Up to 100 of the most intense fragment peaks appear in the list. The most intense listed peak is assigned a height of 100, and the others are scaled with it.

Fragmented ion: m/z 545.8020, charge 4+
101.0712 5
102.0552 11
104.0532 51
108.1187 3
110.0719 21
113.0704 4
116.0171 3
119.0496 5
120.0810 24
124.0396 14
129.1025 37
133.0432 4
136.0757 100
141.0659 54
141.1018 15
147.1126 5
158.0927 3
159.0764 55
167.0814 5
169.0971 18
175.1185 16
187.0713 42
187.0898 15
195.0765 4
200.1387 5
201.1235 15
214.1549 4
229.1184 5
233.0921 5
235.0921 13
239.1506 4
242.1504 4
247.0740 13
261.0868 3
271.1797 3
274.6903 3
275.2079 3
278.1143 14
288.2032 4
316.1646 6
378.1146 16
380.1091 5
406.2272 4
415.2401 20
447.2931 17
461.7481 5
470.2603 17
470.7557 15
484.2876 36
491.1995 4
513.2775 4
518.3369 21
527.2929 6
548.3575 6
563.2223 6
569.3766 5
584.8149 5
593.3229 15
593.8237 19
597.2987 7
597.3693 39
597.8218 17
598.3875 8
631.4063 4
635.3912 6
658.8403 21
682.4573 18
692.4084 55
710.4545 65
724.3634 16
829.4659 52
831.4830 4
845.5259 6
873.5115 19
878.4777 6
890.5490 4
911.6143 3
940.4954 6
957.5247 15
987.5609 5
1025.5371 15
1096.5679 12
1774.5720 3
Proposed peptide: VRVELLYNPAFC[+57.0215]SLATAKK (firm)
Mods: carbamidomethylation on C12 | Molecular formula: C99H162N26O27S | Theoretical neutral mass: 2179.1823 Da | Precursor mass error: -1.6 ppm | Intensity explained: 37% | Bonds covered: 13 of 18 | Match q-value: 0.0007 | Taxon: Bos taurus | Neutral mass: 2179.179 Da | Order taken from the database: V1-E4, C12-S13, T16-A17
Peak assignments: Imm-Y = 136.0757, b6 = 710.4545, b5 = 597.3693, y1-18 = 129.1025, b4 = 484.2876, b2-17^2 = 120.0810, y5 = 518.3369, b7 = 873.5115, a6 = 682.4573, y4 = 447.2931, y9 = 1025.5371, y10 = 1096.5679, Imm-E = 102.0552, internal-PAF = 316.1646, a7 = 845.5259, y8 = 878.4777, y1 = 147.1126, b8 = 987.5609, a5 = 569.3766, Imm-C(cam) = 133.0432, y9^2 = 513.2775, b2-17 = 239.1506, y6 = 631.4063, y2 = 275.2079

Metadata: The study's record names Homo sapiens and Mus musculus. Recorded for this sample: material: exosomes from cell culture supernatant; extract: sequential ultracentrifugation, tryptic digest. Protein digestion was performed with trypsin. Precursors were fragmented using HCD.